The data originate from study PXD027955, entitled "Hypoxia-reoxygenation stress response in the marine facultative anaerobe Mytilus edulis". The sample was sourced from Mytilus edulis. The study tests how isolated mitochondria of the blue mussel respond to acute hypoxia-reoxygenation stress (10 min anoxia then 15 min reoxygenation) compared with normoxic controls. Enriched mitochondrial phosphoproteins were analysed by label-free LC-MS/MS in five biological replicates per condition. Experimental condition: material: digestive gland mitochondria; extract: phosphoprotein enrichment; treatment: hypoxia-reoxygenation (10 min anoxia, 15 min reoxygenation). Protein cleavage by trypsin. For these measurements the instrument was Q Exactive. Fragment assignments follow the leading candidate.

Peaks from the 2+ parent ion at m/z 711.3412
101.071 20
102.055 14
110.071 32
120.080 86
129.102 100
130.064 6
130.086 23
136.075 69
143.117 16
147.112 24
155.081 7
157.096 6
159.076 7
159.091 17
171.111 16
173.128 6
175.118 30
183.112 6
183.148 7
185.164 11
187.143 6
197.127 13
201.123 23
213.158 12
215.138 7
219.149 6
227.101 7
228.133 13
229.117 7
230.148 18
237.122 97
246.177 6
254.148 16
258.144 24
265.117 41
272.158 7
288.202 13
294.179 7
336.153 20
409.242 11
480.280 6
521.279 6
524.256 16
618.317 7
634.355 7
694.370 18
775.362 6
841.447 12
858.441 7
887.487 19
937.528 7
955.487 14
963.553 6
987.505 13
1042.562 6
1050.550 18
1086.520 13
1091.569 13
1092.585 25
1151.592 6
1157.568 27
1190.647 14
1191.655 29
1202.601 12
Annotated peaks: 120.080: F immonium; 129.102: y1-H2O; 130.086: y1-NH3; 136.075: Y immonium; 147.112: y1; 237.122: a2; 246.177: y2; 265.117: b2; 336.153: b3; 409.242: y3; 694.370: y6; 841.447: y7; 955.487: y8; 1086.520: y9; 1157.568: y10
Sequence: TYAMNFGLDYVK [high, 99%]
PTMs: none; Formula: C66H96N14O19S; Calculated monoisotopic mass: 1420.6697 Da; Cleavages seen: 8 of 11; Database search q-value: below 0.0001